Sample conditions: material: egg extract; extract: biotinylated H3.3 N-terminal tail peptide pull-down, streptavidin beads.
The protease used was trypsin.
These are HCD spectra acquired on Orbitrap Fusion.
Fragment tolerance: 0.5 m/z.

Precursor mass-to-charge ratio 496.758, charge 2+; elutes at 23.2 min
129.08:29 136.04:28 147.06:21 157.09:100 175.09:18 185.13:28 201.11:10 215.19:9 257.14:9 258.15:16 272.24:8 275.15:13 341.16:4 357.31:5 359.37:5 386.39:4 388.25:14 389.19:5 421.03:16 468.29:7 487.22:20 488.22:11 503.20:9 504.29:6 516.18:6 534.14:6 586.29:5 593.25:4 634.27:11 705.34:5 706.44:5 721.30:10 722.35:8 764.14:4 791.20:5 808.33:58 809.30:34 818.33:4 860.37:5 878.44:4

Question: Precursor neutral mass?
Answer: (m/z − 1.00728) × 2 = 991.501 Da.

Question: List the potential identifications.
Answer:
  ALSSMDLQK 0.99

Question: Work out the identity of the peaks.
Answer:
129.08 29 y_1-H2O
136.04 28 unassigned
147.06 21 y_1
157.09 100 a_2
175.09 18 unassigned
185.13 28 b_2
201.11 10 unassigned
215.19 9 unassigned
257.14 9 y_2-H2O
258.15 16 y_2-NH3
272.24 8 b_3
275.15 13 y_2
341.16 4 b_4-H2O
357.31 5 unassigned
359.37 5 unassigned
386.39 4 unassigned
388.25 14 y_3
389.19 5 unassigned
421.03 16 unassigned
468.29 7 unassigned
487.22 20 unassigned
488.22 11 unassigned
503.20 9 y_4
504.29 6 unassigned
516.18 6 unassigned
534.14 6 unassigned
586.29 5 unassigned
593.25 4 unassigned
634.27 11 y_5
705.34 5 unassigned
706.44 5 unassigned
721.30 10 y_6
722.35 8 unassigned
764.14 4 unassigned
791.20 5 unassigned
808.33 58 y_7
809.30 34 y_7 M+1
818.33 4 a_8
860.37 5 unassigned
878.44 4 unassigned

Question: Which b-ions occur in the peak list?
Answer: b2 and b3.

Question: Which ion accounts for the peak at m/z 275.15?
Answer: Ion: y_2. m/z: 275.15. Corresponds to the last 2 residues (QK), charge 1+.